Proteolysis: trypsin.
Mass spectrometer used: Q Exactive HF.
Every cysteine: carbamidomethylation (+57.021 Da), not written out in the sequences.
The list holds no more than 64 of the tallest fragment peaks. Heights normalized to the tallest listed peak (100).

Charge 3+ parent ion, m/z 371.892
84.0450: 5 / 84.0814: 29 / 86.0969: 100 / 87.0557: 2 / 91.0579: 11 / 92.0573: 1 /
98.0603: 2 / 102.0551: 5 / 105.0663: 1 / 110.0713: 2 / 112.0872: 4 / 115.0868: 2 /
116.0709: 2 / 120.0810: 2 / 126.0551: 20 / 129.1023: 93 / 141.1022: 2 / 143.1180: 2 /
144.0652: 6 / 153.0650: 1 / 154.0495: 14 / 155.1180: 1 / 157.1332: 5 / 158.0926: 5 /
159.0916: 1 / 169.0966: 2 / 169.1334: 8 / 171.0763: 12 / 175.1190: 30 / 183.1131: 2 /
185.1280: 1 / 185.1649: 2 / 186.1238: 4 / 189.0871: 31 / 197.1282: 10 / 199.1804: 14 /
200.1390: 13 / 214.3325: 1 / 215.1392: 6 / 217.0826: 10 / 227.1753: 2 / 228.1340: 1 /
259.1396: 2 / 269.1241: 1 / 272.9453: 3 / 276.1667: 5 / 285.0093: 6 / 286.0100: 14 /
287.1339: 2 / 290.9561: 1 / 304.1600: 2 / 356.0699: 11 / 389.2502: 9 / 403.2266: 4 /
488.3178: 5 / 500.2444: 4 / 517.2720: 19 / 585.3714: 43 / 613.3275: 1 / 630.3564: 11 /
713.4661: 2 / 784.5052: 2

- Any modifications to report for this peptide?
  None.

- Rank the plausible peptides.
  SEIAKPVLTR (99%)

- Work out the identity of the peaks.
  {"immonium E-H2O": 84.05, "immonium K-NH3": 84.08, "immonium L/I": 86.10, "immonium E": 102.06, "immonium R-NH3": 112.09, "int IA-CO": 157.13, "y1-NH3": 158.09, "int PV-CO": 169.13, "y1": 175.12, "int IA": 185.13, "y3-H2O++": 186.12, "a2": 189.09, "int PV": 197.13, "int AK": 200.14, "int LT": 215.14, "b2": 217.08, "y2-NH3": 259.14, "y2": 276.17, "y3": 389.25, "y4": 488.32, "y5": 585.37, "y6": 713.47, "y7": 784.51}

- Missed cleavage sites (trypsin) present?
  No, none.